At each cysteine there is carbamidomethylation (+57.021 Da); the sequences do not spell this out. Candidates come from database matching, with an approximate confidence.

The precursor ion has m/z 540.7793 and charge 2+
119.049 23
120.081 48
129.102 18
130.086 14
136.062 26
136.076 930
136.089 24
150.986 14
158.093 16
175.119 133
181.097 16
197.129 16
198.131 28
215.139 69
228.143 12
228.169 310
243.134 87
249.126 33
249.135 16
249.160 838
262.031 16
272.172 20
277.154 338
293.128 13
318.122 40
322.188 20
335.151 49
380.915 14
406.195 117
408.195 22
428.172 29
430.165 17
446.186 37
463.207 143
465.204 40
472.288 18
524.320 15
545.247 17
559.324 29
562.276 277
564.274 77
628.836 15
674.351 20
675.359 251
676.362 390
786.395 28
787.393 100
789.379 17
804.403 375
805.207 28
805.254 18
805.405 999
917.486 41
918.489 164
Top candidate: YLEIVQCR
Probability: 0.99
PTMs: only the fixed ones
Calculated monoisotopic mass: 1079.5434 Da
Explained intensity: 59%
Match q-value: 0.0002
Source protein: Prostate and testis expressed 1 (PATE1, F7AWN0)
Protein positions: 40-47
Taxon: Equus caballus
Neutral mass: 1079.544 Da
Order taken from the database: none
Peaks accounted for: Imm-Y at 136.076, y1-17 at 158.093, y1 at 175.119, int(LE-28) at 215.139, int(LE) at 243.134, a2 at 249.160, b2 at 277.154, y2-17 at 318.122, y2 at 335.151, b3 at 406.195, y3-17 at 446.186, y3 at 463.207, y4-17 at 545.247, y4 at 562.276, y5 at 675.359, y6-18 at 786.395, y6 at 804.403, y7 at 917.486

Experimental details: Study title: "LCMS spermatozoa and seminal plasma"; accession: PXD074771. Sampled organism(s): Equus caballus. Ejaculates separated into seminal plasma and sperm pellet; proteins digested and analysed by Vanquish nanoLC with Orbitrap Exploris 240 in DDA mode; Sequest HT search against horse UniProt proteome, 1% FDR. Experimental condition: material: spermatozoa (semen pellet). Enzyme: trypsin. The method of fragmentation was HCD.